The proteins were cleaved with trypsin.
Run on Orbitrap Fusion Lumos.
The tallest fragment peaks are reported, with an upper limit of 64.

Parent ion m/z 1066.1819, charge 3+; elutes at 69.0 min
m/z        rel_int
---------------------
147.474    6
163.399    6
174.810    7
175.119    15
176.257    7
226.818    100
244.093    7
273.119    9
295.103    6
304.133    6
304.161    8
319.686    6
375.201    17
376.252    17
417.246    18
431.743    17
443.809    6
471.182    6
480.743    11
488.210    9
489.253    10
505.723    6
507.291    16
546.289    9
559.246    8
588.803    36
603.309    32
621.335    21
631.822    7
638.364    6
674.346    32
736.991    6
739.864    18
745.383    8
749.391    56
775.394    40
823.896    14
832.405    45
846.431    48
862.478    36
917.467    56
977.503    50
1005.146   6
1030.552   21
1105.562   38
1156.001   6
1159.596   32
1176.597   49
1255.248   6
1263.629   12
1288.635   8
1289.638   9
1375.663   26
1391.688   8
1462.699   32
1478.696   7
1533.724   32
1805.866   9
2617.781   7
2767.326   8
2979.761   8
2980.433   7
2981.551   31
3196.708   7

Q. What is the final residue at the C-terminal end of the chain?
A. Arginine, i.e. R.

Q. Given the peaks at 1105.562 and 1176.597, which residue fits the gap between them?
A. The step is 71.035; alanine (A) has residue mass 71.037 and matches it.

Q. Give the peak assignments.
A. 175.119 = y1; 304.161 = y2; 417.246 = y3; 546.289 = y4; 603.309 = y5; 674.346 = y6; 775.394 = y7; 846.431 = y8; 917.467 = y9; 1030.552 = y10; 1159.596 = y11; 1288.635 = y12; 1375.663 = y13; 1462.699 = y14; 1533.724 = y15; 376.252 = b1; 507.291 = b2; 621.335 = b3; 749.391 = b4; 862.478 = b5; 977.503 = b6; 1105.562 = b7; 1176.597 = b8; 1263.629 = b9; 1391.688 = b10; 244.093 = int DQ; 273.119 = int SNA; 1289.638 = y12+i

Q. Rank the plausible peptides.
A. [+304.2071]-AMNQLDQASQSNAASSEEIAATAGEIER [0.99]